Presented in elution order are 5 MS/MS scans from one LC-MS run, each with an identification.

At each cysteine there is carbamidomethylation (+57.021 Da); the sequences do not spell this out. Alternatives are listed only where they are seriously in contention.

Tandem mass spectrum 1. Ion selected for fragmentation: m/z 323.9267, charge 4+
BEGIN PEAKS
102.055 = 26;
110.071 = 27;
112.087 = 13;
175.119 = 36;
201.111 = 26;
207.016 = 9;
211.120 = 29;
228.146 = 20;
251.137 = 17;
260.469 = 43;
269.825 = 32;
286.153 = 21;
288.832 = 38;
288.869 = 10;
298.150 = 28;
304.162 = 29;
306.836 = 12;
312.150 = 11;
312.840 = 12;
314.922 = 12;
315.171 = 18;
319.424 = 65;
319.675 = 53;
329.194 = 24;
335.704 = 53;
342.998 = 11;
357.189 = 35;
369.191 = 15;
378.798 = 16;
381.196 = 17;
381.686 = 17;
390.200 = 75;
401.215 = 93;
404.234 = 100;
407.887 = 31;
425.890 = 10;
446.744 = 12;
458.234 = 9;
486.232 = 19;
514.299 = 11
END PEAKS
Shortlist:
1. AREEHRIPER, almost certain, 99%
Species: Homo sapiens
Ion assignments:
BEGIN PEAKS
102.055 = 26 = imm E;
110.071 = 27 = imm H;
112.087 = 13 = imm R-NH3;
175.119 = 36 = y1+;
201.111 = 26 = y3++;
207.016 = 9 = ?;
211.120 = 29 = b2-NH3+;
228.146 = 20 = b2+;
251.137 = 17 = ?;
260.469 = 43 = b6+++;
269.825 = 32 = y6+++;
286.153 = 21 = y2-H2O+;
288.832 = 38 = ?;
288.869 = 10 = ?;
298.150 = 28 = ?;
304.162 = 29 = y2+;
306.836 = 12 = ?;
312.150 = 11 = b5++;
312.840 = 12 = y7+++;
314.922 = 12 = ?;
315.171 = 18 = ?;
319.424 = 65 = p-H2O++++;
319.675 = 53 = p-H2O++++ 13C;
329.194 = 24 = a3+;
335.704 = 53 = y5++;
342.998 = 11 = ?;
357.189 = 35 = b3+;
369.191 = 15 = ?;
378.798 = 16 = ?;
381.196 = 17 = b6-H2O++;
381.686 = 17 = b6-NH3++;
390.200 = 75 = b6++;
401.215 = 93 = y3+;
404.234 = 100 = y6++;
407.887 = 31 = y9+++;
425.890 = 10 = ?;
446.744 = 12 = b7++;
458.234 = 9 = a4+;
486.232 = 19 = b4+;
514.299 = 11 = y4+
END PEAKS

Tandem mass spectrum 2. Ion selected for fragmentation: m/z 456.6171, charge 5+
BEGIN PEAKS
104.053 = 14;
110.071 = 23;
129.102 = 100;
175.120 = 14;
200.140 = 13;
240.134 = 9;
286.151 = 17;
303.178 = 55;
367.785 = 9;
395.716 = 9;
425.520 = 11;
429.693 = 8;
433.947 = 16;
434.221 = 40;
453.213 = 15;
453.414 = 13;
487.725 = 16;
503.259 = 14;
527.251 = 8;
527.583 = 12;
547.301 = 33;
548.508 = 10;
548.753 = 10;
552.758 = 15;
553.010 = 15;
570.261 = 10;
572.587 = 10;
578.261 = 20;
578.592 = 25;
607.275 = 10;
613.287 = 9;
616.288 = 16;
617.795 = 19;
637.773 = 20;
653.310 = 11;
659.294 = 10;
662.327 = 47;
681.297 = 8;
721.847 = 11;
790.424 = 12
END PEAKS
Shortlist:
1. AKNEQEHHAGGDSQKDIMQR, almost certain, 99%
Species: Homo sapiens
Ion assignments:
BEGIN PEAKS
104.053 = 14 = imm M;
110.071 = 23 = imm H;
129.102 = 100 = ?;
175.120 = 14 = y1+;
200.140 = 13 = b2+;
240.134 = 9 = ?;
286.151 = 17 = b5++;
303.178 = 55 = y2+;
367.785 = 9 = ?;
395.716 = 9 = y6++;
425.520 = 11 = b12+++;
429.693 = 8 = ?;
433.947 = 16 = ?;
434.221 = 40 = y3+;
453.213 = 15 = p-NH3^5;
453.414 = 13 = p-NH3^5 13C;
487.725 = 16 = b8++;
503.259 = 14 = y8++;
527.251 = 8 = y14+++;
527.583 = 12 = y14+++ 13C;
547.301 = 33 = y4+;
548.508 = 10 = ?;
548.753 = 10 = ?;
552.758 = 15 = ?;
553.010 = 15 = ?;
570.261 = 10 = y15+++;
572.587 = 10 = ?;
578.261 = 20 = b16+++;
578.592 = 25 = b16+++ 13C;
607.275 = 10 = ?;
613.287 = 9 = ?;
616.288 = 16 = ?;
617.795 = 19 = y11++;
637.773 = 20 = b12++;
653.310 = 11 = y12++;
659.294 = 10 = ?;
662.327 = 47 = y5+;
681.297 = 8 = b13++;
721.847 = 11 = y13++;
790.424 = 12 = y6+
END PEAKS

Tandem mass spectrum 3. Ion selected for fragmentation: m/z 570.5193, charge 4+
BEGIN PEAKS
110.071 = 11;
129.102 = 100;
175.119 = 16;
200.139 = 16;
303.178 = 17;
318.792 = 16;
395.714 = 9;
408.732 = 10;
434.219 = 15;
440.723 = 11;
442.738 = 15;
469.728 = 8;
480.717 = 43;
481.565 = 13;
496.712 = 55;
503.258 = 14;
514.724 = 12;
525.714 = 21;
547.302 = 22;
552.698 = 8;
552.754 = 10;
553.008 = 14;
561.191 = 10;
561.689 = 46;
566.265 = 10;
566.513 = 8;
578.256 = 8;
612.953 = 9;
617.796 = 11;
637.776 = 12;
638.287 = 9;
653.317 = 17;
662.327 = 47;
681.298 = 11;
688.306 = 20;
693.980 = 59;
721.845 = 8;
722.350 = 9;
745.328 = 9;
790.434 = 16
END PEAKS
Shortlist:
1. AKNEQEHHAGGDSQKDIMQR, almost certain, 99%
Species: Homo sapiens
Ion assignments:
BEGIN PEAKS
110.071 = 11 = imm H;
129.102 = 100 = ?;
175.119 = 16 = y1+;
200.139 = 16 = b2+;
303.178 = 17 = y2+;
318.792 = 16 = ?;
395.714 = 9 = y6++;
408.732 = 10 = ?;
434.219 = 15 = y3+;
440.723 = 11 = ?;
442.738 = 15 = ?;
469.728 = 8 = ?;
480.717 = 43 = ?;
481.565 = 13 = y13+++;
496.712 = 55 = ?;
503.258 = 14 = y8++;
514.724 = 12 = ?;
525.714 = 21 = ?;
547.302 = 22 = y4+;
552.698 = 8 = ?;
552.754 = 10 = ?;
553.008 = 14 = ?;
561.191 = 10 = ?;
561.689 = 46 = ?;
566.265 = 10 = p-NH3++++;
566.513 = 8 = p-NH3++++ 13C;
578.256 = 8 = b16+++;
612.953 = 9 = y16+++;
617.796 = 11 = y11++;
637.776 = 12 = b12++;
638.287 = 9 = ?;
653.317 = 17 = y12++;
662.327 = 47 = y5+;
681.298 = 11 = b13++;
688.306 = 20 = ?;
693.980 = 59 = y18+++;
721.845 = 8 = y13++;
722.350 = 9 = y13++ 13C;
745.328 = 9 = b14++;
790.434 = 16 = ?
END PEAKS

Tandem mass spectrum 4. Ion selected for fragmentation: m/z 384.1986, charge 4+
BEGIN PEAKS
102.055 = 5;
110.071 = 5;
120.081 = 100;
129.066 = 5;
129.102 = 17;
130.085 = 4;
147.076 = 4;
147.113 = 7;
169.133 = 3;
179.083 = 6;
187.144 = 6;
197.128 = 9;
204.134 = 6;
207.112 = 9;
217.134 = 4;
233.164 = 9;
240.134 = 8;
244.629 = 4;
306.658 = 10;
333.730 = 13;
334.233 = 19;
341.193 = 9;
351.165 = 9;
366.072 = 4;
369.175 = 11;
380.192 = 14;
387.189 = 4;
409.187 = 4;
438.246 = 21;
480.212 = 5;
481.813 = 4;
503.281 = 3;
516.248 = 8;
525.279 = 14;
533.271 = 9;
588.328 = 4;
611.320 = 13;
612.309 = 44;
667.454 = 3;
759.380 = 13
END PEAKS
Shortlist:
1. [Acetyl]-SKEFQLFSSPHGK, almost certain, 99%
Species: Homo sapiens
Ion assignments:
BEGIN PEAKS
102.055 = 5 = a1+;
110.071 = 5 = imm H;
120.081 = 100 = imm F;
129.066 = 5 = ?;
129.102 = 17 = y1-H2O+;
130.085 = 4 = y1-NH3+;
147.076 = 4 = ?;
147.113 = 7 = y1+;
169.133 = 3 = ?;
179.083 = 6 = ?;
187.144 = 6 = ?;
197.128 = 9 = ?;
204.134 = 6 = y2+;
207.112 = 9 = ?;
217.134 = 4 = ?;
233.164 = 9 = ?;
240.134 = 8 = b2-H2O+;
244.629 = 4 = ?;
306.658 = 10 = y6++;
333.730 = 13 = ?;
334.233 = 19 = ?;
341.193 = 9 = y3+;
351.165 = 9 = ?;
366.072 = 4 = ?;
369.175 = 11 = b3-H2O+;
380.192 = 14 = y7++;
387.189 = 4 = b3+;
409.187 = 4 = ?;
438.246 = 21 = y4+;
480.212 = 5 = ?;
481.813 = 4 = ?;
503.281 = 3 = ?;
516.248 = 8 = b4-H2O+;
525.279 = 14 = y5+;
533.271 = 9 = internal-KEFQ;
588.328 = 4 = ?;
611.320 = 13 = ?;
612.309 = 44 = y6+;
667.454 = 3 = ?;
759.380 = 13 = y7+
END PEAKS

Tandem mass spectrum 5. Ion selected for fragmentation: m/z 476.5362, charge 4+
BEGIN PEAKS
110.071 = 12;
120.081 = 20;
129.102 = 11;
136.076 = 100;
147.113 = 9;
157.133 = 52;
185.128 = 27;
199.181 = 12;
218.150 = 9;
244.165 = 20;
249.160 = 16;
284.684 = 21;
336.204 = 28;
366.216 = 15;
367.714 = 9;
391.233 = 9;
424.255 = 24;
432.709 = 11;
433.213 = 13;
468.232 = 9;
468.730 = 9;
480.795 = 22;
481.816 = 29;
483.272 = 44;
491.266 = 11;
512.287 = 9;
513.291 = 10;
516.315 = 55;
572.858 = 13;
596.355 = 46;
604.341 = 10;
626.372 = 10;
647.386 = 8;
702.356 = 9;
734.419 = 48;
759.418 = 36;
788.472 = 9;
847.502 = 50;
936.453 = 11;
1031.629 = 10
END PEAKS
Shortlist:
1. VVHFIYIAILSQKFPK, almost certain, 99%
Species: Homo sapiens
Ion assignments:
BEGIN PEAKS
110.071 = 12 = imm H;
120.081 = 20 = imm F;
129.102 = 11 = y1-H2O+;
136.076 = 100 = imm Y;
147.113 = 9 = y1+;
157.133 = 52 = internal-IA-CO;
185.128 = 27 = internal-IA;
199.181 = 12 = ?;
218.150 = 9 = ?;
244.165 = 20 = y2+;
249.160 = 16 = ?;
284.684 = 21 = ?;
336.204 = 28 = b3+;
366.216 = 15 = ?;
367.714 = 9 = y6++;
391.233 = 9 = y3+;
424.255 = 24 = y7++;
432.709 = 11 = ?;
433.213 = 13 = ?;
468.232 = 9 = ?;
468.730 = 9 = ?;
480.795 = 22 = y8++;
481.816 = 29 = ?;
483.272 = 44 = b4+;
491.266 = 11 = ?;
512.287 = 9 = ?;
513.291 = 10 = ?;
516.315 = 55 = y9++;
572.858 = 13 = y10++;
596.355 = 46 = b5+;
604.341 = 10 = ?;
626.372 = 10 = ?;
647.386 = 8 = y5+;
702.356 = 9 = ?;
734.419 = 48 = y6+;
759.418 = 36 = b6+;
788.472 = 9 = ?;
847.502 = 50 = y7+;
936.453 = 11 = ?;
1031.629 = 10 = y9+
END PEAKS

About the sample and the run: The biological material was derived from Homo sapiens. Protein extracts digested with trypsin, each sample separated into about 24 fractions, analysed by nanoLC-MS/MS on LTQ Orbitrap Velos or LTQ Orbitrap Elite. The peptides come from proteins digested with trypsin. Fragmentation | HCD.